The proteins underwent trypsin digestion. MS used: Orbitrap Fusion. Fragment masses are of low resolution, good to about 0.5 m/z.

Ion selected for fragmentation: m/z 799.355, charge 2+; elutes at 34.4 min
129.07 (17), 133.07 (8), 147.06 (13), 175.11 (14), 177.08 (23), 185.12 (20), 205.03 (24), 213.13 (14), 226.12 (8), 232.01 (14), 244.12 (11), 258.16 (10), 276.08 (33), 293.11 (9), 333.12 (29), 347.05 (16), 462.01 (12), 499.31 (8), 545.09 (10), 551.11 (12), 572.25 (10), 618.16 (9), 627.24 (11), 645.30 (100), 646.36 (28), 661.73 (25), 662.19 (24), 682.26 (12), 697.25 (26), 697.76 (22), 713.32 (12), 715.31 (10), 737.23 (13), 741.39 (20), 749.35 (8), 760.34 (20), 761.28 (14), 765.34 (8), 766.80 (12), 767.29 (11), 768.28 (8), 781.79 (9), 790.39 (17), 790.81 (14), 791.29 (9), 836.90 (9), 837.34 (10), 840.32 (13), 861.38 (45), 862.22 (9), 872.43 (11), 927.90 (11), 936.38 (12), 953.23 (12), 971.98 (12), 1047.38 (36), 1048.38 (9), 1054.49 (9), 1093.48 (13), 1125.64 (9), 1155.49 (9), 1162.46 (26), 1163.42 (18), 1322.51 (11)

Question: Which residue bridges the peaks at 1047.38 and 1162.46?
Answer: The peaks are 115.08 apart, matching aspartate (D) with residue mass 115.03.

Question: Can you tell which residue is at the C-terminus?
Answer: Lysine (K).

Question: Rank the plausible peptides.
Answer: GFAC[Carbamidomethyl]DWTDPSKGEK 99%

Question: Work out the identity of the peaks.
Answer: y(6) 645.30, y(8) 861.38, y(9) 1047.38, y(2) or b(3) 276.08, y(3) 333.12, y(6) M+1 646.36, y(10) 1162.46, y(12)^2+ 697.25, y(11)^2+ or b(12)^2+ 661.73, b(2) 205.03, a(2) 177.08, y(7) 760.34, y(10) M+1 1163.42, y(1)-18 129.07, p-18^2+ 790.39, b(6) 737.23, y(1) 147.06, b(8) 953.23, b(5) 551.11, y(6)-18 627.24, y(11) or b(12) 1322.51, b(3)-18 or y(2)-18 258.16, y(8) M+1 862.22, y(9) M+1 1048.38